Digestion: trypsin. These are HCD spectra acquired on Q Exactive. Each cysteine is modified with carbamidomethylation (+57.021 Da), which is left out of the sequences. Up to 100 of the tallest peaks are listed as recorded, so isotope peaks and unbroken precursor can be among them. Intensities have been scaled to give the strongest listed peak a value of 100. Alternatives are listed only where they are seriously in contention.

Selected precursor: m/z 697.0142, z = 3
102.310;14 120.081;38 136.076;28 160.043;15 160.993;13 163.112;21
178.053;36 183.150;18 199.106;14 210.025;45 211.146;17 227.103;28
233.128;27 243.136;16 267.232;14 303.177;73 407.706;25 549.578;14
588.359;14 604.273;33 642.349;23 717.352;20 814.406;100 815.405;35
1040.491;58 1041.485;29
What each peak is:
  303.177 y2 +QR
  604.273 y5 +ADD
  717.352 y6 +L
  814.406 y7 +P
  407.706 y7^2
  1040.491 y9 +PE
  243.136 b2 +LE
  642.349 b6
  183.150 internal-PL-CO
  199.106 internal-PE-CO
  211.146 internal-PL
  227.103 internal-PE
  120.081 immonium F
  136.076 immonium Y
  815.405 y7 iso1
Peptide candidates:
1) LETAQVFPYPEPLADDQR	probable
Mods: none; Chemical formula: C94H141N23O31; Theoretical neutral mass: 2088.0164 Da; Mass error: +2.1 ppm; Intensity explained: 68%; Bond coverage: 7 of 17; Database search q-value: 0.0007; Measured neutral mass: 2088.021 Da